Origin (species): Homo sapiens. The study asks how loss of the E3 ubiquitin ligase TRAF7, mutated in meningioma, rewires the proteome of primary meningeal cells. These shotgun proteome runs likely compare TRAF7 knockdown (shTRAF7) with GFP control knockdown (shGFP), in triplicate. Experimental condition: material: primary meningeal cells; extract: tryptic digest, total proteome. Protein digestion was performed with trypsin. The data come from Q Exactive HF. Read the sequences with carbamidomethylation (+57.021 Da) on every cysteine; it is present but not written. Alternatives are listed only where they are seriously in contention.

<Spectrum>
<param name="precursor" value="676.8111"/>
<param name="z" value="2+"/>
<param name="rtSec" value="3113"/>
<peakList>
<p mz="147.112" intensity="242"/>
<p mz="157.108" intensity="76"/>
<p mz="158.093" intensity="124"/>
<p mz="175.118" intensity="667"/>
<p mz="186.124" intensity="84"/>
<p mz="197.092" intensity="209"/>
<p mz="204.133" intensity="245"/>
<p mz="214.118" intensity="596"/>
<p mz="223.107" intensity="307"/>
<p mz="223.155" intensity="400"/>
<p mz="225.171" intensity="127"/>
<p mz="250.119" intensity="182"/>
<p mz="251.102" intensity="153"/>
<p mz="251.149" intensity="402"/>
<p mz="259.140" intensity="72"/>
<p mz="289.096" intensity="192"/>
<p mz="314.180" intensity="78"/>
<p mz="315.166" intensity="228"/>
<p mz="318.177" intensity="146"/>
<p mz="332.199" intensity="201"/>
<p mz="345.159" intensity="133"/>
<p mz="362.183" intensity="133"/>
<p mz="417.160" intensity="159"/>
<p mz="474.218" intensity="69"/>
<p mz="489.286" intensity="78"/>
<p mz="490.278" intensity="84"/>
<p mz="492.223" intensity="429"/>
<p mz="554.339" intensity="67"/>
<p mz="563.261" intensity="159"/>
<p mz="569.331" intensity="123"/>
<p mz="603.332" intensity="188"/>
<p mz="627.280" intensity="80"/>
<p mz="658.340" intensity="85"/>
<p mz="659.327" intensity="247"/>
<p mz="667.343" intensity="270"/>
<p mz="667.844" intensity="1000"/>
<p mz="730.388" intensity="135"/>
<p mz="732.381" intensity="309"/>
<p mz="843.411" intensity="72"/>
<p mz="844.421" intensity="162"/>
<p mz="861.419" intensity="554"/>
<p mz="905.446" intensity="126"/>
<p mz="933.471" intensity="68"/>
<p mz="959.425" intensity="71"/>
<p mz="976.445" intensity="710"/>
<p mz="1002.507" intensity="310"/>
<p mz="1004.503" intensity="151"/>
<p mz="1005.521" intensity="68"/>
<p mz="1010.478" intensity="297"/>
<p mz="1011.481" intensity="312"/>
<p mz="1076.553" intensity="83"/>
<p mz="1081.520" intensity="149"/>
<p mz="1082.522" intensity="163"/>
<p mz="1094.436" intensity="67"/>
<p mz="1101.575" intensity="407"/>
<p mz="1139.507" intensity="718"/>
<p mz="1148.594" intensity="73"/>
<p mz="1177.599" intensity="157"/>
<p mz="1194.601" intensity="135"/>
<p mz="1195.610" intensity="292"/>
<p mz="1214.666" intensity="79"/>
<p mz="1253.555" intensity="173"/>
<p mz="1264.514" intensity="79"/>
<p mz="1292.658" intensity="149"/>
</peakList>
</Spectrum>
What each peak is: {"y1 +K": 147.112, "y4 +NWR": 603.332, "y5 +E": 732.381, "y6 +E": 861.419, "y7 +D": 976.445, "y8 +Y": 1139.507, "y9 +N": 1253.555, "y9 2+": 627.280, "b2 +VN": 214.118, "y6-H2O": 843.411, "y7-NH3": 959.425, "b2-NH3": 197.092, "a2": 186.124}
Assignment: VNYDEENWRK
ID confidence: very high, 99%
Formula: C59H85N17O20 | Monoisotopic mass: 1351.6157 Da | Error: -5.9 ppm | Backbone bonds with an ion: 7 of 9 | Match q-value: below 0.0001 | From protein: Aminopeptidase N (ANPEP, P15144) | Location: 632-641 | Neutral mass: 1351.608 Da